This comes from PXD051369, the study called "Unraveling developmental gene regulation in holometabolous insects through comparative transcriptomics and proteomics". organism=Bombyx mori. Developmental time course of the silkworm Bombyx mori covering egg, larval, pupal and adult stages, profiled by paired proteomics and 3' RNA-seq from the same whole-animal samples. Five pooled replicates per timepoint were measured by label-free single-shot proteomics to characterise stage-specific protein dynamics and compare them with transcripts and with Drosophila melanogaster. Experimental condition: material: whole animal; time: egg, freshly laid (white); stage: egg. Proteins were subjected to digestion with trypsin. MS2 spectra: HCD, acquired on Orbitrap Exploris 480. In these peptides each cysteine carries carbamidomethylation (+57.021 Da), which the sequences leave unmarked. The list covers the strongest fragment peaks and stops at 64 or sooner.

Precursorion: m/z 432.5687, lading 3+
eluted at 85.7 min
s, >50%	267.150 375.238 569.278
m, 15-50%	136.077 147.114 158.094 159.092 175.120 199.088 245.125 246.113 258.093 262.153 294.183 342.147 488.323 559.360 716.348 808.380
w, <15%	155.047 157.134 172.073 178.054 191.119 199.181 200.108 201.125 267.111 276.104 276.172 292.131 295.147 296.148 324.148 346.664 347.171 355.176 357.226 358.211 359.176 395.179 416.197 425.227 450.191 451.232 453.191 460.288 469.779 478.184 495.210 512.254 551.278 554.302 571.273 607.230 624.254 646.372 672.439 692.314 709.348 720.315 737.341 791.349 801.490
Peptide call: GNWHELAILSR, very strong
Modified residues: none
Formula: C58H90N18O16
Theoretical neutral mass: 1294.6782 Da
Bond coverage: 9 of 10
Labelled peaks: y3 = 375.24 | y1 = 175.12 | y4 = 488.32 | y2 = 262.15 | y5 = 559.36 | y1-NH3 = 158.09 | imm(W) = 159.09 | b7 = 808.38 | y2-NH3 = 245.13 | y7 = 801.49 | b5 = 624.25 | b5-NH3 = 607.23 | b6 = 737.34 | internal WH = 324.15 | y6 = 672.44 | y3-NH3 = 358.21 | b2-NH3 = 155.05 | b7-NH3 = 791.35 | b6-NH3 = 720.32 | internal LS = 201.13 | internal HE = 267.11 | b2 = 172.07 | y3-H2O = 357.23 | b4-NH3 = 478.18 | internal HELA = 451.23 | internal WHE = 453.19 | y8^2+ = 469.78 | y9-NH3^2+ = 554.30 | b4 = 495.21 | a6 = 709.35